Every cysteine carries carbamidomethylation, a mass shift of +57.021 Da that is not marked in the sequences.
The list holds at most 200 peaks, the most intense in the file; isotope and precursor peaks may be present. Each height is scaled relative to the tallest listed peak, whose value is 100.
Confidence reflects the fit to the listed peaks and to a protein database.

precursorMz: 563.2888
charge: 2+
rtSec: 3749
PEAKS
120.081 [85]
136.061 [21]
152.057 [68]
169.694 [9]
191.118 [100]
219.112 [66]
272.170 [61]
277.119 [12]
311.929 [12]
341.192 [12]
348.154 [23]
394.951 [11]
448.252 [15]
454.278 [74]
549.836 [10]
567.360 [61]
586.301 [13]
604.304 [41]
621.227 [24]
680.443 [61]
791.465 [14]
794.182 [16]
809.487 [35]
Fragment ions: 120.081 imm F, 191.118 a2, 219.112 b2, 272.170 y2, 277.119 int(FE), 341.192 y3-H3PO4, 348.154 b3, 454.278 y4-H3PO4, 567.360 y5-H3PO4, 680.443 y6-H3PO4, 809.487 y7-H3PO4
First choice: AFELILS(ph)PR
Assignment confidence: 0.99
Modifications: phosphorylation on S7
Chemical formula: C49H81N12O16P
Monoisotopic mass: 1124.5631 Da
Precursor error: -0.1 ppm
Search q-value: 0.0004
Organism: Homo sapiens
Peptide ends: one end was not made by the enzyme

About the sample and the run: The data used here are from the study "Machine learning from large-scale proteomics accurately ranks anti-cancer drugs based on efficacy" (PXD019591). The sample was sourced from Homo sapiens. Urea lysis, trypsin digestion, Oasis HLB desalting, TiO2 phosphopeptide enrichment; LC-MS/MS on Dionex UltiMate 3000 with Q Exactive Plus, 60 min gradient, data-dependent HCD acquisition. The sample: material: cancer cell line. For digestion, trypsin was used. Tandem mass spectra were obtained on Q Exactive Plus.